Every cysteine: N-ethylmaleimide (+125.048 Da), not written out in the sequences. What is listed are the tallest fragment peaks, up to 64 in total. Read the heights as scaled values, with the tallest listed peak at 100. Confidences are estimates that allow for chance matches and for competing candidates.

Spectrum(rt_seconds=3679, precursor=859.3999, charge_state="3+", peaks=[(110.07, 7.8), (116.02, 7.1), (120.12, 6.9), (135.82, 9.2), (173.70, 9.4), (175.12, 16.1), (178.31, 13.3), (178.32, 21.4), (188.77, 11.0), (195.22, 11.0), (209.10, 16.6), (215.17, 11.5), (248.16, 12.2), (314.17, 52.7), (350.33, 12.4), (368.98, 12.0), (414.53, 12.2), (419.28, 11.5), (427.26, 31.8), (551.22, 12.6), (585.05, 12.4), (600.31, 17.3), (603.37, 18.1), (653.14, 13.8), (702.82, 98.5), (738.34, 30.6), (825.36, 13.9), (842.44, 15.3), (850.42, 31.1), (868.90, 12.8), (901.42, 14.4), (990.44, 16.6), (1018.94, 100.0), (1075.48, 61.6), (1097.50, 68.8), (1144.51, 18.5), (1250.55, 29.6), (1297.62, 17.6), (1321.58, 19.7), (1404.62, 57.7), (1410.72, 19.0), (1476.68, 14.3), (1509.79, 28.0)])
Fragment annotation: 248.16 is y2 +TK, 901.42 is y7, 1250.55 is y10 +YAD, 1321.58 is y11 +A, 825.36 is y14++ +EAQ, 1018.94 is y18++, 1075.48 is y19++ +I, 314.17 is b3 +VDV, 427.26 is b4 +L, 110.07 is imm H
Best candidate: VDVLIGNESEAQAYADSHEWNTK (fairly confident, 90%)
PTMs: none
Calculated monoisotopic mass: 2575.1827 Da
Error: -1.9 ppm
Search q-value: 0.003
Measured neutral mass: 2575.178 Da

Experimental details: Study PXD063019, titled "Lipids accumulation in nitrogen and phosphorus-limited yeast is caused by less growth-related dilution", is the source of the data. Species listed for the study: Yarrowia lipolytica and Rhodotorula toruloides. Sample details: strain: IFO0880; material: cells; method: label-free data-dependent acquisition, Orbitrap Fusion Lumos. Digestion protease: trypsin. Fragmented by HCD.